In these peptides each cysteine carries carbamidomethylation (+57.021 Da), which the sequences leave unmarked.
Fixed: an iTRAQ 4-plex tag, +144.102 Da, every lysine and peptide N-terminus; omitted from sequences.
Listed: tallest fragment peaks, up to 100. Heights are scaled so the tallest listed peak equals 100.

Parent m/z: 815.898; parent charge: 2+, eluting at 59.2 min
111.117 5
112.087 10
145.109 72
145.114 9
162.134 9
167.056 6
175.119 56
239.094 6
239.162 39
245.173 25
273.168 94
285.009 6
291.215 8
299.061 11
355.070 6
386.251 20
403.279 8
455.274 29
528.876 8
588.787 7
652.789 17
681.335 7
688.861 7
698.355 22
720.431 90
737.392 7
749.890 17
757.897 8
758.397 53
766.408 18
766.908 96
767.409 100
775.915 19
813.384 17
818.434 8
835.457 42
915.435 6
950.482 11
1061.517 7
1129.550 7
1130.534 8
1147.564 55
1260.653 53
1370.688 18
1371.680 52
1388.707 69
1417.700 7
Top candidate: QLS(+79.97)QDDCKLR (0.99)
Mods: phosphorylation on S3 | Formula: C58[13C]6H112N19[15N]2O24PS | Monoisotopic mass: 1629.7789 Da | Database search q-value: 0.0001 | Protein: Microtubule-associated serine/threonine-protein kinase 2 (Mast2, Q60592) | Order not shown by the fragments: S3-Q4, C7-L9
Peaks accounted for:
ion	m/z
precursor-H3PO4²⁺+i	767.409
precursor-H3PO4²⁺	766.908
b1	273.168
y4	720.431
whole tag	145.109
y1	175.119
y8-H3PO4	1147.564
y9-H3PO4	1260.653
y5	835.457
b3-H3PO4	455.274
a1	245.173
b5-H3PO4	698.355
b2	386.251
b6-H3PO4	813.384
y6	950.482
R-NH3 immonium	112.087
y5-NH3	818.434
y7-NH3	1061.517

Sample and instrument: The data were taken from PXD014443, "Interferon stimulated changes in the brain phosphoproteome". Sample from Mus musculus. The enzyme used for digestion was trypsin. Data acquired on Q Exactive.